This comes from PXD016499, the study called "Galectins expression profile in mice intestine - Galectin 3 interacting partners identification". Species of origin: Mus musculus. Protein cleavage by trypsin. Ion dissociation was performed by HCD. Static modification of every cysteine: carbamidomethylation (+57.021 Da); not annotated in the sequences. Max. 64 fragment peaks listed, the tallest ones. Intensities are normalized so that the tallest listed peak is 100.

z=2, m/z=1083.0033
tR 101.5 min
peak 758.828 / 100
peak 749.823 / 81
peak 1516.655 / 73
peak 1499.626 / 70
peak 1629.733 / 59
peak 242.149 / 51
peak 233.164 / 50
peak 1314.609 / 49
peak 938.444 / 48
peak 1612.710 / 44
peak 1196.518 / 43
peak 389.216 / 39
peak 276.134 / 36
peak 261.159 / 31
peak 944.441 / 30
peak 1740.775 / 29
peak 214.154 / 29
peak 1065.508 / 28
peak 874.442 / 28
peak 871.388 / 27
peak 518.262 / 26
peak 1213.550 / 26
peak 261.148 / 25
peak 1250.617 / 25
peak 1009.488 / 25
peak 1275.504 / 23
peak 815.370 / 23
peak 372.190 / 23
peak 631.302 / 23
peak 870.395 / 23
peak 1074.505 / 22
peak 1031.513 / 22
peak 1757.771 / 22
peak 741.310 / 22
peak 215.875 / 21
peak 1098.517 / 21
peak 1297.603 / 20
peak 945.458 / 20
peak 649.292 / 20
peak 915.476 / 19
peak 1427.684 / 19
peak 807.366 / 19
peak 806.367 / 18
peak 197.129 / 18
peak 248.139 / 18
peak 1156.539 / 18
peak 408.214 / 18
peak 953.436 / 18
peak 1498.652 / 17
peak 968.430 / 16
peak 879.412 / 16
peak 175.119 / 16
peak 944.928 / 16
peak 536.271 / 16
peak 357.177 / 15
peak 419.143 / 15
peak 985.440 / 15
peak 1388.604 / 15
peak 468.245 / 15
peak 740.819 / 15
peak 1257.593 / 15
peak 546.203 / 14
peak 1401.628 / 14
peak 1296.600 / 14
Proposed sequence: SASNYSQLGTFAPM[Oxidation]WDVFK (good, 90%)
Modifications: oxidation on M14; Theoretical neutral mass: 2163.9935 Da; Error: -0.7 ppm; Bonds covered: 5 of 18; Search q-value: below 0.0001; Source protein: F-BAR domain only protein 2 (Fcho2, Q3UQN2); Location: 59-77; Protein's organism: Mus musculus; Neutral mass: 2163.992 Da; Order taken from the database: S1-Q7, T10-F11, P13-K19
Identified fragments:
938.444	y7
1009.488	y8
1257.593	y10
1314.609	y11
1427.684	y12
1156.539	b11
874.442	y7-64
1250.617	y11-64
1296.600	y11-18
1297.603	y11-17
649.292	y11-17^2
1074.505	precursor-17^2